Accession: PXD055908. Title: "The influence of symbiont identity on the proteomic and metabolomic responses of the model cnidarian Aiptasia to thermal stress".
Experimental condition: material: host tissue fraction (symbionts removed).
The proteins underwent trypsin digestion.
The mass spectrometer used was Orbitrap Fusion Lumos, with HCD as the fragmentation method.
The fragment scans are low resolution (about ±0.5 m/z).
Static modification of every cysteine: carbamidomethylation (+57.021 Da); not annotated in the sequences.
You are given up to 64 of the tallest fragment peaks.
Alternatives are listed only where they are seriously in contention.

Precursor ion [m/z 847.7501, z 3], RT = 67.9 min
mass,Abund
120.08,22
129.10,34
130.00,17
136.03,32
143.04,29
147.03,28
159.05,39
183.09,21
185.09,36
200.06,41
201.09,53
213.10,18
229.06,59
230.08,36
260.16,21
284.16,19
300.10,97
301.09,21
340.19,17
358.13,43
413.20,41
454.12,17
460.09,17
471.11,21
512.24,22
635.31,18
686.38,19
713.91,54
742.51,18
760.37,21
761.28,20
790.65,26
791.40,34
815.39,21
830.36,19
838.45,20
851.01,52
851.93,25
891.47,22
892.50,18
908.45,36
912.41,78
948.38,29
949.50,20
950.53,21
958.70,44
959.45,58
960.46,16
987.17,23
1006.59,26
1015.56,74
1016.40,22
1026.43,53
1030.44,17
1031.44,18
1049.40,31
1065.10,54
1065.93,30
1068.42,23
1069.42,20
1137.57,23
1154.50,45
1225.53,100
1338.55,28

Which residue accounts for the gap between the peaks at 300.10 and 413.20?
The match is leucine or isoleucine (L/I): gap 113.10, residue mass 113.08.

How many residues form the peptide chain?
24 amino acid residues.

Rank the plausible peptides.
DIAIVLTDGGSDDGYTGPNKEYIK (0.99)

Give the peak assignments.
147.03 y1 +K; 260.16 y2 +I; 891.47 y7; 948.38 y8 +G; 1049.40 y9 +T; 635.31 y11²⁺ +GY; 851.01 y16²⁺; 908.45 y17²⁺ +D; 958.70 y18²⁺ +T; 1015.56 y19²⁺ +L; 1065.10 y20²⁺ +V; 229.06 b2 +DI; 300.10 b3 +A; 413.20 b4 +I; 512.24 b5 +V; 129.10 y1-H2O; 1031.44 y9-H2O; 1006.59 y19-H2O²⁺; 201.09 a2; 136.03 immonium Y; 949.50 y8 isotope

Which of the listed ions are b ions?
b2, b3, b4 and b5.

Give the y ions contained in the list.
y1, y2, y7, y8, y9, y11, y16, y17, y18, y19 and y20.

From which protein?
VWFA domain-containing protein (A0A913XSJ3), residues 232 to 255.